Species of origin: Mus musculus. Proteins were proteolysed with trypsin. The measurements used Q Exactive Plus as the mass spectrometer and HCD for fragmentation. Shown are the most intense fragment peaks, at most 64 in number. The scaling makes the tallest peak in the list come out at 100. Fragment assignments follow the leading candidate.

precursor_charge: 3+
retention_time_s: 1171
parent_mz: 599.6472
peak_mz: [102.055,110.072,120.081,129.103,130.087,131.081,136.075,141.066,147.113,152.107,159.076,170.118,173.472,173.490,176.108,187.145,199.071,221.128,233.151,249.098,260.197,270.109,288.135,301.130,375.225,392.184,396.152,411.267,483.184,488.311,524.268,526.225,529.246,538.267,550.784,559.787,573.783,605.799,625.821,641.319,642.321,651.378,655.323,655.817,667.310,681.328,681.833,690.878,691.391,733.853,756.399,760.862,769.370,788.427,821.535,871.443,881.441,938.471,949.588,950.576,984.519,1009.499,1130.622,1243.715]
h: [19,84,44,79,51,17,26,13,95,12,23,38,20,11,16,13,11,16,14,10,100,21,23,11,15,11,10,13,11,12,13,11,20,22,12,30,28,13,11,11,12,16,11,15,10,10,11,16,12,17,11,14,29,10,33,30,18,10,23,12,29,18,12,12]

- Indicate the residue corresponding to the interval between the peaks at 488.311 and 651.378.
  The residue mass of tyrosine (Y) is 163.063, which matches the gap of 163.067.

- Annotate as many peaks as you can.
  - 102.055: immonium E
- 110.072: immonium H
- 129.103: y1-H2O
- 130.087: y1-NH3
- 131.081: a2
- 136.075: immonium Y
- 141.066: b2-H2O
- 147.113: y1
- 159.076: b2
- 260.197: y2
- 270.109: b3-H2O
- 301.130: internal HY
- 375.225: y3
- 392.184: internal YID
- 396.152: internal EEH
- 483.184: internal SEEH
- 488.311: y4
- 529.246: internal HYID
- 573.783: b9(2+)
- 651.378: y5
- 655.323: b10(2+)
- 667.310: b6
- 690.878: y10(2+)
- 760.862: b12-NH3(2+)
- 769.370: b12(2+)
- 788.427: y6
- 881.441: b7
- 1009.499: b8
- 1130.622: y8
- 1243.715: y9

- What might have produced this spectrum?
  1. ASEEHLK[+86.0368]QHYIDLK (fairly confident)